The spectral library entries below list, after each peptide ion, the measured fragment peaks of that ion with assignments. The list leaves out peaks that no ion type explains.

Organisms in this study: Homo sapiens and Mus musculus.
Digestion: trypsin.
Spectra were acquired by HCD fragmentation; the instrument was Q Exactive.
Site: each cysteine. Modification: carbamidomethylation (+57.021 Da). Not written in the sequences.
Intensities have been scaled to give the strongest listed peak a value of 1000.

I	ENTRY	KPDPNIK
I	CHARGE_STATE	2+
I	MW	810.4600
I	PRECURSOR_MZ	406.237
Mass	height	Ion
129.10	823	y1-H2O
130.09	301	y1-NH3
147.11	515	y1
260.20	104	y2
323.17	101	b3-H2O
324.18	136	b6-H2O++
341.18	180	b3
397.72	127	prec-NH3++
471.29	1000	y4
552.28	125	b5
683.37	491	y6
ID confidence: probable, 95%

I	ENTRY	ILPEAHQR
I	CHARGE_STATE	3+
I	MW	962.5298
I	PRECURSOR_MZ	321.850
Mass	height	Ion
102.05	324	E immonium
110.07	852	H immonium
158.09	197	y1-NH3
175.12	1000	y1
199.18	883	a2
220.62	133	y3++
227.18	134	b2
256.14	145	y4++
303.18	293	y2
311.66	200	y5-H2O++
369.19	794	y6++
440.24	270	y3
511.27	961	y4
640.32	845	y5
ID confidence: secure, 99%

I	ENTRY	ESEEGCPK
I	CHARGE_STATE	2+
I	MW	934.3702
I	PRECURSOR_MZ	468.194
Mass	height	Ion
102.06	442	a1
129.10	438	y1-H2O
130.09	172	y1-NH3
147.11	426	y1
189.09	198	a2
199.07	360	b2-H2O
217.08	110	b2
226.15	174	y2-H2O
244.17	1000	y2
404.20	90	y3
461.22	545	y4
572.25	160	y5-H2O
590.26	351	y5
701.29	175	y6-H2O
719.31	188	y6
806.34	102	y7
ID confidence: secure, 99%

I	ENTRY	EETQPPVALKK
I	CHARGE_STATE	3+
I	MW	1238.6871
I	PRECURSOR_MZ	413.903
Mass	height	Ion
101.07	193	Q immonium
102.05	314	a1
129.10	778	y1-H2O
130.09	256	y1-NH3
147.11	447	y1
231.10	147	a2
241.08	257	b2-H2O
259.09	94	b2
268.17	199	int(PVA)
275.21	191	y2
328.23	315	y6++
341.15	317	int(ETQ-H2O)
342.13	194	b3-H2O
359.16	83	int(ETQ)
365.22	122	int(PPVA)
376.76	1000	y7++
381.25	96	int(PVAL)
388.29	97	y3
432.27	146	y8-NH3++
459.33	374	y4
470.18	77	b4-H2O
478.30	123	int(PPVAL)
558.40	132	y5
606.40	141	int(PPVALK)
655.45	418	y6
752.50	309	y7
ID confidence: secure, 99%

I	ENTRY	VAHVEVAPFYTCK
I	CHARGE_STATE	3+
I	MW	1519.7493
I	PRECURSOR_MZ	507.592
Mass	height	Ion
102.06	86	E immonium
110.07	287	H immonium
120.08	1000	F immonium
129.10	317	y1-H2O
130.09	243	y1-NH3
136.08	381	Y immonium
143.12	204	a2
147.11	409	y1
217.13	272	int(PF-CO)
237.12	989	int(YT-CO)
245.13	189	int(PF)
262.09	102	int(TC)
265.12	272	int(YT)
307.14	290	y2
308.17	308	b3
407.24	123	b4
408.19	682	y3
536.28	453	b5
571.26	343	y4
635.35	287	b6
706.39	216	b7
718.32	284	y5
803.45	145	b8
815.38	243	y6
ID confidence: secure, 99%